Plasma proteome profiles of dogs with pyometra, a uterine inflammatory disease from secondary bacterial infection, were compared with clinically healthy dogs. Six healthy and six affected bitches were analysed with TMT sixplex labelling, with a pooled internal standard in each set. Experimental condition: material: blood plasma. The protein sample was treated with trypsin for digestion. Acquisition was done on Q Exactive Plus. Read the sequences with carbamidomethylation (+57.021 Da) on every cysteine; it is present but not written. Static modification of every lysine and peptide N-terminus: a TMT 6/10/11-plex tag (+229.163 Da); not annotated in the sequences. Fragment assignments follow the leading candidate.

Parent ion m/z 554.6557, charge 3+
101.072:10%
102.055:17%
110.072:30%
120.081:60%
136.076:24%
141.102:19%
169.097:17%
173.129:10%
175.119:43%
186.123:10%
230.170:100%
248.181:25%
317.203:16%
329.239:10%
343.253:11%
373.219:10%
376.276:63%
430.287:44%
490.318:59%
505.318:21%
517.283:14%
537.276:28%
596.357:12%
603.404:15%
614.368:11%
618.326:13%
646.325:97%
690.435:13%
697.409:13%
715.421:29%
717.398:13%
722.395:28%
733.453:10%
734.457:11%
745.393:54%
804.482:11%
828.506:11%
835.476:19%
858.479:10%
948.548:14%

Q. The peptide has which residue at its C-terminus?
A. The residue is lysine (K).

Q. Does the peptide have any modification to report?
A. No modification to report.

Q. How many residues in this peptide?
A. 11 residues in total.

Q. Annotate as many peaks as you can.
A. y1 +K = 376.276, y2 +N = 490.318, y3 +L = 603.404, y4 +S = 690.435, y5 +N = 804.482, b3 +DAT = 517.283, b4 +E = 646.325, b5 +V = 745.393, b6 +I = 858.479, a1 = 317.203, a4 = 618.326, a5 = 717.398, imm(E) = 102.055, intact tag = 230.170

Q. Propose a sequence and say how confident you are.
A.
  DATEVINSLNK (99%)